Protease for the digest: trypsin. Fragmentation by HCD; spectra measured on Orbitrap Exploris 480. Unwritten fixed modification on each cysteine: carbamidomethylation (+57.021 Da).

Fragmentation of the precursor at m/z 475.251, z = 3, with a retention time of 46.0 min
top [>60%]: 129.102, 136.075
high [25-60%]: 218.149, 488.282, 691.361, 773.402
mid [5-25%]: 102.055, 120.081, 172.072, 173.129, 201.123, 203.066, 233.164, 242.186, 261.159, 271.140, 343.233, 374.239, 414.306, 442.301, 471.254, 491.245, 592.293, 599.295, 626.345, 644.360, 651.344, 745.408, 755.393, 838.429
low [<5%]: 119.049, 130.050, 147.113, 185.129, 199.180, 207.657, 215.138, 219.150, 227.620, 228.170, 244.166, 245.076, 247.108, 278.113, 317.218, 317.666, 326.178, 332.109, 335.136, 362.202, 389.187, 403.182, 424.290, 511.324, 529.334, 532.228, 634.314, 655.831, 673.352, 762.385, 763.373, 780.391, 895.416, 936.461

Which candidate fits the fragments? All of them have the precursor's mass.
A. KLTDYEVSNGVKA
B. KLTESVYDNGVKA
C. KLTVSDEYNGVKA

C
Matching b and y ions: 7 for A, 7 for B and 15 for C.

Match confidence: 99%
Assigned peaks:
136.075,imm Y
218.149,y2
488.282,y5
773.402,b7
102.055,imm E
644.360,b6
374.239,y4
651.344,y6
442.301,b4
201.123,y2-NH3
471.254,y5-NH3
271.140,int NGV
343.233,b3
755.393,b7-H2O
172.072,int NG
242.186,b2
203.066,int SD
626.345,b6-H2O
745.408,a7
414.306,a4
219.150,y2 iso1
634.314,y6-NH3
245.076,int DE
936.461,b8
278.113,int YN
511.324,b5-H2O
529.334,b5
424.290,b4-H2O
335.136,int YNG
780.391,y7
332.109,int SDE
895.416,y8
215.138,int LT
403.182,int TVSD
317.218,y3
228.170,int VK
326.178,y6++
317.666,y6-NH3++